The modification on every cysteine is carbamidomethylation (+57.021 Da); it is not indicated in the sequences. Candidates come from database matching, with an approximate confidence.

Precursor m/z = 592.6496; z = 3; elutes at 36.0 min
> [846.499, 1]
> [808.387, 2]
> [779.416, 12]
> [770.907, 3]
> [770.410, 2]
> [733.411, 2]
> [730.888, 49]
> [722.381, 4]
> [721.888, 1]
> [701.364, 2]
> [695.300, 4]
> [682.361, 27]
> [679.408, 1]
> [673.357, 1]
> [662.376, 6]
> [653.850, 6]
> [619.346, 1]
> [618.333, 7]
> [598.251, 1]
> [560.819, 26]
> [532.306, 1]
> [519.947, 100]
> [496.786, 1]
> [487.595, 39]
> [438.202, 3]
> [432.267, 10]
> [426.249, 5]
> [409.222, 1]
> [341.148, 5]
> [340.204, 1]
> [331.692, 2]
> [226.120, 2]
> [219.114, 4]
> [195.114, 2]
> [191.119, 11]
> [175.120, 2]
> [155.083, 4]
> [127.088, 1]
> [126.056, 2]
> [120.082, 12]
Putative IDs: {"AFPPGADGAELAPRPGPR": "99%"}
Calculated monoisotopic mass: 1774.9115 Da; Mass error: +8.7 ppm; Explained intensity: 97%; Neutral mass: 1774.927 Da; Stretches of unproven order: A1-F2, L11-A12, P13-R14, P15-P17
What each peak is:
519.947,y16+++
730.888,y15++
487.595,y15+++
682.361,y14++
560.819,y11++
779.416,y16++
120.082,imm(F)
191.119,a2
432.267,y8++
618.333,y12++
653.850,y13++
662.376,y6-NH3
426.249,y4
341.148,int PGAD
155.083,int PG
219.114,b2
722.381,y15-NH3++
770.907,y16-NH3++
438.202,int PPGAD
733.411,y7-NH3
226.120,int PGA
770.410,y16-H2O++
331.692,y6-NH3++
175.120,y1
195.114,int PP
340.204,y6++
721.888,y15-H2O++
679.408,y6
846.499,y8-NH3
673.357,y14-H2O++
496.786,y9++
532.306,y10++
127.088,int PG-CO
409.222,y4-NH3

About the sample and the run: The specimen is from Homo sapiens. Proteolysis: trypsin. Spectra were acquired by HCD fragmentation.